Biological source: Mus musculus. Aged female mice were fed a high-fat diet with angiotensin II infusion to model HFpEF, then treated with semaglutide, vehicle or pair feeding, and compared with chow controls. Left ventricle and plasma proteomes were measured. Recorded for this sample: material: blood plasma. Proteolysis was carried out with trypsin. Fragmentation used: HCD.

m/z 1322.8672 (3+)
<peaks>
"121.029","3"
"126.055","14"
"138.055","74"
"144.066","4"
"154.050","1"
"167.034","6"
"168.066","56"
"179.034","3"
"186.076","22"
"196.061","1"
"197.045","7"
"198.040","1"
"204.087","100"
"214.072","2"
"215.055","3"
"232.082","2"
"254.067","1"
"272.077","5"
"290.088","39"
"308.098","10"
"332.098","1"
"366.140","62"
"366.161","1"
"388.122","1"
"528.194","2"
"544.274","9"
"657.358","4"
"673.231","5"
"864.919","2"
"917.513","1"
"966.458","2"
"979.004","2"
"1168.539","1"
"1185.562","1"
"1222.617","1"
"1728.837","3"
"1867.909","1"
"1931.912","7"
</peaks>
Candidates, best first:
1. YTGN(HexNAc4Hex5NeuGc2)ASAM(ox)FILPDQGK picked at isotope +1, probability 0.90
PTMs: an N-glycan of composition HexNAc4Hex5NeuGc2 on N4 and oxidation on M8
Fragment matches:
- 138.055: ox HexNAc fragment
- 144.066: ox HexNAc fragment
- 168.066: ox HexNAc-2H2O
- 186.076: ox HexNAc-H2O
- 204.087: ox HexNAc
- 290.088: ox NeuGc-H2O
- 308.098: ox NeuGc
- 366.140: ox HexHexNAc
- 528.194: ox Hex2HexNAc
- 544.274: y5
- 657.358: y6
- 864.919: Y0++
- 917.513: y8
- 966.458: Y1++
- 1168.539: b11-NH3
- 1185.562: b11
- 1222.617: y11
- 1728.837: Y0
- 1931.912: Y1